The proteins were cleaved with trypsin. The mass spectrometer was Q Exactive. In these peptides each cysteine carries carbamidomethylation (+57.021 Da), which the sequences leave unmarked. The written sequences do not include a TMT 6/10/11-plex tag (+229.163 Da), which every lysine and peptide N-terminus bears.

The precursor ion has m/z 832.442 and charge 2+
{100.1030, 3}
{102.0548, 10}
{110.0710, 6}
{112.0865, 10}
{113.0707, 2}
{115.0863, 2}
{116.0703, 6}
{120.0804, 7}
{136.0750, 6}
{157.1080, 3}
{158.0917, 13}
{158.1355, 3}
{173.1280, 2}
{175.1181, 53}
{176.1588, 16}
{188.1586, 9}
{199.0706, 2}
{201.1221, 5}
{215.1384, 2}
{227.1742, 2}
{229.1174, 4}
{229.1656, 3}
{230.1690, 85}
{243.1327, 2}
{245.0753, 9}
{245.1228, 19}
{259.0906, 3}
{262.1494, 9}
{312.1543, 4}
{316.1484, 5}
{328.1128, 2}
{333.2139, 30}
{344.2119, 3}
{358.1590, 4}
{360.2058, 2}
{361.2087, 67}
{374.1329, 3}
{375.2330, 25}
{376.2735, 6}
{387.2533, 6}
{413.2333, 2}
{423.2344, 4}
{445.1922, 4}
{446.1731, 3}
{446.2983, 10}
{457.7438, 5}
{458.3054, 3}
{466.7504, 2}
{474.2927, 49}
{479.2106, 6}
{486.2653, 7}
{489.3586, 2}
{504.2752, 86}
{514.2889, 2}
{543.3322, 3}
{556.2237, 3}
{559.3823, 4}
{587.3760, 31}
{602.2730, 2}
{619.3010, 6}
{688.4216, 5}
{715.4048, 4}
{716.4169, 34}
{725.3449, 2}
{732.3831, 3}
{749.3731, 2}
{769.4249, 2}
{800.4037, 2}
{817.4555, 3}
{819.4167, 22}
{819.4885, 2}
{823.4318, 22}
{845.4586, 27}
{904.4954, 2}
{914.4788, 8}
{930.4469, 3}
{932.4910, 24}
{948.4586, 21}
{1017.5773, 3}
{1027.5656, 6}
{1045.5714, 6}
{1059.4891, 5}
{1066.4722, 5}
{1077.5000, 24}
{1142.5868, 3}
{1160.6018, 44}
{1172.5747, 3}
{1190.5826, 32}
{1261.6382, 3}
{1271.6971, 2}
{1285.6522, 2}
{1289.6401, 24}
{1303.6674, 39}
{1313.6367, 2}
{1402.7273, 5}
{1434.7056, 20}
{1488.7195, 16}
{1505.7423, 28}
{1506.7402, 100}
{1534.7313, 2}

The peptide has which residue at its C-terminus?
Residue: arginine (R).

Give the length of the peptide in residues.
Residues: 12.

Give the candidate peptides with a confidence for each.
1. MLLEESLDELSR, confident, 99%

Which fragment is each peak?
[(102.0548, "immonium E"), (112.0865, "immonium R-NH3"), (157.1080, "y1-H2O"), (158.0917, "y1-NH3"), (173.1280, "int. SL-CO"), (175.1181, "y1"), (201.1221, "int. SL"), (215.1384, "int. LE-CO"), (227.1742, "int. LL"), (229.1174, "int. LD"), (230.1690, "whole tag"), (243.1327, "int. LE"), (245.0753, "int. DE"), (245.1228, "y2-NH3"), (259.0906, "int. EE"), (262.1494, "y2"), (316.1484, "int. SLD"), (333.2139, "a1"), (358.1590, "int. LDE"), (361.2087, "b1"), (375.2330, "y3"), (445.1922, "int. ESLD"), (446.2983, "a2"), (474.2927, "b2"), (486.2653, "y4-H2O"), (504.2752, "y4"), (559.3823, "a3"), (587.3760, "b3"), (602.2730, "y5-NH3"), (619.3010, "y5"), (688.4216, "a4"), (716.4169, "b4"), (732.3831, "y6"), (819.4167, "y7"), (823.4318, "prec-H2O++"), (845.4586, "b5"), (904.4954, "a6"), (914.4788, "b6-H2O"), (930.4469, "y8-H2O"), (932.4910, "b6"), (948.4586, "y8"), (1017.5773, "a7"), (1027.5656, "b7-H2O"), (1045.5714, "b7"), (1059.4891, "y9-H2O"), (1077.5000, "y9"), (1142.5868, "b8-H2O"), (1160.6018, "b8"), (1172.5747, "y10-H2O"), (1190.5826, "y10"), (1285.6522, "y11-H2O"), (1289.6401, "b9"), (1303.6674, "y11"), (1402.7273, "b10")]

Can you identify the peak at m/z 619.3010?
The signal at m/z 619.3010 corresponds to y5, namely the last 5 residues (DELSR), charge 1+.

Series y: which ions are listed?
y1, y2, y3, y4, y5, y6, y7, y8, y9, y10 and y11.

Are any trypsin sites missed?
None.